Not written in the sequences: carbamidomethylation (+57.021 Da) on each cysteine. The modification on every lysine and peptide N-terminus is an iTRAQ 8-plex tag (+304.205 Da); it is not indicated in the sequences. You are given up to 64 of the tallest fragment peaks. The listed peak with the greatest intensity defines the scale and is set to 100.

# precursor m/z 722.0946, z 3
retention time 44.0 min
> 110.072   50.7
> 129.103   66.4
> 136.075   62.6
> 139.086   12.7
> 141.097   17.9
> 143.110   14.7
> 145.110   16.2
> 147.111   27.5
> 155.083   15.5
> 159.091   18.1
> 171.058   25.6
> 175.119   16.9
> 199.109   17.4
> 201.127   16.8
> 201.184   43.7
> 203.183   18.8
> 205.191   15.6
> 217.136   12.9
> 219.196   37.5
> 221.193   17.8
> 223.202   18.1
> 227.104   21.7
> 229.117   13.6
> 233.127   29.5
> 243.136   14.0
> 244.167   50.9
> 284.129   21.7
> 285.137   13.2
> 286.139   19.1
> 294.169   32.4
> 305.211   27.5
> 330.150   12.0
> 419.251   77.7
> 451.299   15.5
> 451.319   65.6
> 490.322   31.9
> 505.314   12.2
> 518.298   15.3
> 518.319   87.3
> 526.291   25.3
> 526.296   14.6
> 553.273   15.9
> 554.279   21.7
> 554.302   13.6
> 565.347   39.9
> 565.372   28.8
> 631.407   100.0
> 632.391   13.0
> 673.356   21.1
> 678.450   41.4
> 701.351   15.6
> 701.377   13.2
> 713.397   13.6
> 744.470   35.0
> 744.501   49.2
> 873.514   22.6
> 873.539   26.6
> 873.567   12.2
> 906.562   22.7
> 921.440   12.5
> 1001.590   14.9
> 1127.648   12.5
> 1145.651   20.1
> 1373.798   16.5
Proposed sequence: NVLLEQSGIDILNK
Reliability: high
Formula: C82[13C]14H166N24[15N]2O29
Theoretical neutral mass: 2163.2724 Da
Backbone bonds with an ion: 11 of 13
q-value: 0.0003
Taxon: Felis catus
Observed mass: 2163.262 Da
Residues whose order the peaks leave open: S7-G8, D10-I11
Explained peaks: 286.139 GID internal, 305.211 whole tag, 419.251 b1+, 451.319 y1+, 490.322 a2+, 518.319 b2+, 565.372 y2+, 631.407 b3+, 678.450 y3+, 744.501 b4+, 873.514 y13++, 873.539 b5+, 906.562 y5+, 1001.590 b6+, 1127.648 b8-H2O+, 1145.651 b8+

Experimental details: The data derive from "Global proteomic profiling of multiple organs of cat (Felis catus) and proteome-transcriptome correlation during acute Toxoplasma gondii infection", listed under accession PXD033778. The sample was prepared from Felis catus. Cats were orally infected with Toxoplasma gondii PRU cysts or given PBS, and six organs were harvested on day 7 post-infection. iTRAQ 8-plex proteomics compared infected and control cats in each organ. Proteins were cut into peptides with trypsin. Which instrument? TripleTOF 5600.